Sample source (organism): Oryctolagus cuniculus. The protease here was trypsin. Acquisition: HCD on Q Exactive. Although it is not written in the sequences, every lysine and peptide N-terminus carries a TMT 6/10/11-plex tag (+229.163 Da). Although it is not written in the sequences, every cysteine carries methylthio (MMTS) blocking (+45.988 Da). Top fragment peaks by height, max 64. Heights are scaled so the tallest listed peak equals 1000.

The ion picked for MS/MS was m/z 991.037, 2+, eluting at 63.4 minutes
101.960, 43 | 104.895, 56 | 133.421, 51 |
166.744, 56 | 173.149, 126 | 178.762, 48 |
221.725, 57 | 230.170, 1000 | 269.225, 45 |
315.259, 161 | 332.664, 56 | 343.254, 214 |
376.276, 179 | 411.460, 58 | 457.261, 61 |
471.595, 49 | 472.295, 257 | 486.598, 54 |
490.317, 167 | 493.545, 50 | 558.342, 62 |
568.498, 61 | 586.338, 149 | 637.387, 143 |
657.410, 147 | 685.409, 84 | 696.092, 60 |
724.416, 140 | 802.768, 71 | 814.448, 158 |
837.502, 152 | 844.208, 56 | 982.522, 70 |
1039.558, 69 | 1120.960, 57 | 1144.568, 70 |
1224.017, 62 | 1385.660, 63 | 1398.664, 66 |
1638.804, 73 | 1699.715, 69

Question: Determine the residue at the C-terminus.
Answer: K, that is, lysine.

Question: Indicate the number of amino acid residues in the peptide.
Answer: Residues: 13.

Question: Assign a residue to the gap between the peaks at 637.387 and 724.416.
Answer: Observed difference: 87.029. Matching residue: serine (S). Residue mass: 87.032.

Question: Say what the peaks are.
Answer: y1 (376.276), y2 (490.317), y3 (637.387), y4 (724.416), y5 (837.502), y7 (1039.558), y12 (1638.804), b1 (343.254), b2 (472.295), b3 (586.338), b4 (685.409), b5 (814.448), b8 (1144.568), a1 (315.259), a3 (558.342), a4 (657.410), prec-NH3++ (982.522), intact tag (230.170)

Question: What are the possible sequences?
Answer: IENVEQSDLSFNK
Confidence: firm

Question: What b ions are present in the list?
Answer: b1, b2, b3, b4, b5 and b8.

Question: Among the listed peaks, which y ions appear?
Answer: y1, y2, y3, y4, y5, y7 and y12.